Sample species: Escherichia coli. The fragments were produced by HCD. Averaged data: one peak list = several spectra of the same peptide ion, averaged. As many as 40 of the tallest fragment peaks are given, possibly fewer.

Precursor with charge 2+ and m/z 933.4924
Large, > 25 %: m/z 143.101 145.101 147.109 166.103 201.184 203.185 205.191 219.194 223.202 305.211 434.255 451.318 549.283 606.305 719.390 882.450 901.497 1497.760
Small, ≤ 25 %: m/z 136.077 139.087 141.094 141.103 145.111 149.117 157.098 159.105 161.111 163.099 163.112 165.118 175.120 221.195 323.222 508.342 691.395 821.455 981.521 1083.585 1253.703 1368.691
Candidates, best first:
1. (itraq8)-EDGIYVTM(ox)EGK(itraq8): confident
Theoretical neutral mass: 1864.9702 Da; Share of listed intensity explained: 39%; Species: Escherichia coli; Residues whose order the peaks leave open: T7-E9
Interpreted peaks: {"Imm-Y": 136.077, "cleaved tag": 305.211, "b1": 434.255, "y1": 451.318, "y2": 508.342, "b2": 549.283, "b3": 606.305, "a4": 691.395, "b4": 719.390, "b5": 882.450, "precursor-CH4SO^2+": 901.497, "b6": 981.521, "y9-CH4SO": 1253.703}